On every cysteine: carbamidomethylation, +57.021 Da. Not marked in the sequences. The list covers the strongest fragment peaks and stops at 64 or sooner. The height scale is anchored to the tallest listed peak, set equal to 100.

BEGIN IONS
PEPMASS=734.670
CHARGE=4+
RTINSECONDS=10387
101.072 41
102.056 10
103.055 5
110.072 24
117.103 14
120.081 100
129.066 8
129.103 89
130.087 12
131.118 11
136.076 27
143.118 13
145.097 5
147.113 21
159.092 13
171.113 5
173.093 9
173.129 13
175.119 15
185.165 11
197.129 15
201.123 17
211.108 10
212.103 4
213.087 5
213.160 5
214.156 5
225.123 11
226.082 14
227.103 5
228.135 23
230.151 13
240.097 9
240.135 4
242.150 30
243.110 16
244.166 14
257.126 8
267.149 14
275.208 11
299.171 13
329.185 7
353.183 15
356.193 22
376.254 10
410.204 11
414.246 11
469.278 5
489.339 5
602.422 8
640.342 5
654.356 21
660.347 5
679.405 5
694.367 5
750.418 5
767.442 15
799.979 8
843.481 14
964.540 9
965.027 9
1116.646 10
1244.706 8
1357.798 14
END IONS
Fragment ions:
- Imm-Q, 101.072
- Imm-E, 102.056
- y1-H2O+, 129.103
- y1-NH3+, 130.087
- y1+, 147.113
- b2-NH3+, 211.108
- b2+, 228.135
- y2+, 275.208
- int. LQG, 299.171
- b3+, 356.193
- y3+, 376.254
- b4+, 469.278
- y4+, 489.339
- y5+, 602.422
- b6+, 654.356
- y11++, 679.405
- b7-NH3+, 750.418
- b7+, 767.442
- y13++, 799.979
- y14++, 843.481
- y16++, 964.540
- y9+, 1116.646
- y10+, 1244.706
- y11+, 1357.798
Possible peptides:
1) VQQLQGLLQNQSLQLQEQEKLLTKK (prob. 99%)
Modified residues: none; From protein: TRAF3-interacting JNK-activating modulator (TRAF3IP3, Q9Y228); Protein positions: 413-437; Precursor neutral mass: 2934.651 Da; Order not fixed by the main ion series: V1-Q2, Q5-G6, L8-Q9, N10-Q11, L13-Q14, E17-K20

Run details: Material from Homo sapiens was analysed. Conditions of this sample: material: peripheral blood mononuclear cells; treatment: inflammatory stimulation; extract: cytoplasmic protein fraction; method: Q Exactive, shotgun LC-MS/MS. Cleavage enzyme: trypsin. For these spectra the fragmentation method was HCD.